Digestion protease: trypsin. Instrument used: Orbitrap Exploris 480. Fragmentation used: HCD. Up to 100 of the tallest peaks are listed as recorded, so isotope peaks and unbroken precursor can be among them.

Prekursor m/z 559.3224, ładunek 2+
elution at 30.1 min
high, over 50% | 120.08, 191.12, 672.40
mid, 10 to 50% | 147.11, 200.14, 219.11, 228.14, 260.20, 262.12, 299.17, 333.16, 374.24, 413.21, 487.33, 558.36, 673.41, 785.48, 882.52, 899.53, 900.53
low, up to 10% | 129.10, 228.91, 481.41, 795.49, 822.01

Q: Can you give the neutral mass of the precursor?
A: 1116.630 Da, which is the difference m/z − 1.00728 multiplied by 2.

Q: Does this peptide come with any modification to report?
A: No modification to report.

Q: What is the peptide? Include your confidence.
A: AFNLNALNIK, probability 99%

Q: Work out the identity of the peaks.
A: 120.08 immonium F, 129.10 y1-H2O, 147.11 y1, 191.12 a2, 219.11 b2, 260.20 y2, 262.12 FN internal, 299.17 LNA internal, 333.16 b3, 374.24 y3, 413.21 NLNA internal, 487.33 y4, 672.40 y6, 785.48 y7, 882.52 y8-NH3, 899.53 y8, 900.53 y8 M+1

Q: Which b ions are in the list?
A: b2 and b3.

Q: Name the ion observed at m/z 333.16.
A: m/z 333.16 is due to b3, that is, the first 3 residues (AFN), charge 1+.

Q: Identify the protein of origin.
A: Flavodoxin family protein (CPZ25_007540, A0A4P9C923), residues 38 to 47.